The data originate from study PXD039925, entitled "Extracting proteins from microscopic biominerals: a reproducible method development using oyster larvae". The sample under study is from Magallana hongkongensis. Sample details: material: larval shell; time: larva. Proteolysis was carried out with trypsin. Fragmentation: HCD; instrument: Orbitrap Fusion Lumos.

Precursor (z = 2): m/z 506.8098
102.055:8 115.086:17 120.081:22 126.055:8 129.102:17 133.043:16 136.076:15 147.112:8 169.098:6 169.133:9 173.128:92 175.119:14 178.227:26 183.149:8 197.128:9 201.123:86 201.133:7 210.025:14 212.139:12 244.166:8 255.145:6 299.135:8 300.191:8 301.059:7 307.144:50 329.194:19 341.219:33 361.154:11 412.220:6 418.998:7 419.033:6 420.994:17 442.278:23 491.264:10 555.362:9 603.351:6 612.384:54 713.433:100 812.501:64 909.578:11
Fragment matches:
y1 +R	175.119
y3 +GP	329.194
y4 +L	442.278
y5 +I	555.362
y6 +G	612.384
y7 +T	713.433
y8 +V	812.501
b2 +SL	201.123
b3 +V	300.191
y2-NH3	255.145
a2	173.128
int. GILG	341.219
Peptide: SLVTGILGPR
Reliability: 0.99
Could also be: nothing close
Theoretical neutral mass: 1011.6077 Da
Mass error: -2.6 ppm
Bonds covered: 7 of 9
Neutral mass: 1011.605 Da
Stretches of unproven order: S1-L2, G8-P9